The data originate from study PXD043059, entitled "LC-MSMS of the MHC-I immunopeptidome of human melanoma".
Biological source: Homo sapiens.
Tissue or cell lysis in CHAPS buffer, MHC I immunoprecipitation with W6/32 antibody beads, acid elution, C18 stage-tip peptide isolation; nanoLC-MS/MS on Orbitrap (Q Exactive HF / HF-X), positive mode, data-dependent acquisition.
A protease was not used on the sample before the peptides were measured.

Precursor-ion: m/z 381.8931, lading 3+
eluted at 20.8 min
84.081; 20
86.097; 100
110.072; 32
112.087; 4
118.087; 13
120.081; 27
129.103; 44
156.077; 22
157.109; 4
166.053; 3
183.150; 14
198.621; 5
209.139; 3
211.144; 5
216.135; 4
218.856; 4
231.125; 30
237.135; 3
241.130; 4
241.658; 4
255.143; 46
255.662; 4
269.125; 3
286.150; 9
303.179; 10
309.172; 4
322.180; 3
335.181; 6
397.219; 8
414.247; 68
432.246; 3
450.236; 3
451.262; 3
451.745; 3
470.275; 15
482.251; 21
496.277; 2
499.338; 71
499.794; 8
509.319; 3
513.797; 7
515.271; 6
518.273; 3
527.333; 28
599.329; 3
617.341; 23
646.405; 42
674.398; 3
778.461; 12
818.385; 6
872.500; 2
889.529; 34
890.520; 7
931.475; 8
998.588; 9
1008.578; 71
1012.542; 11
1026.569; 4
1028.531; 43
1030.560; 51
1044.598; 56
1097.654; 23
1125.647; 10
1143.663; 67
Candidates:
1. REKIFSKHV	99%
Modified residues: none
Formula: C52H86N16O13
Calculated monoisotopic mass: 1142.6560 Da
Share of listed intensity explained: 62%
Bond coverage: 6 of 8
Protein: Pre-mRNA-splicing factor 18 (PRPF18, Q99633)
Residues: 294-302
Protein's organism: Homo sapiens
Precursor neutral mass: 1142.657 Da
Residues whose order the peaks leave open: R1-E2, S6-K7
Fragment assignments: {"86.097": "imm L/I", "1008.578": "b8-H2O", "499.338": "a4", "414.247": "b3", "1143.663": "parent", "255.143": "y2", "646.405": "a5", "889.529": "b7", "110.072": "imm H", "527.333": "b4", "120.081": "imm F", "617.341": "y5", "84.081": "imm K-NH3", "470.275": "y4", "118.087": "y1", "286.150": "b2", "998.588": "a8", "397.219": "b3-NH3", "513.797": "b8++", "198.621": "b3-H2O++", "309.172": "y5++", "112.087": "imm R-NH3", "216.135": "int. SK", "1026.569": "b8", "269.125": "b2-NH3", "674.398": "b5", "509.319": "b4-H2O", "599.329": "y5-H2O", "237.135": "y2-H2O", "872.500": "b7-NH3"}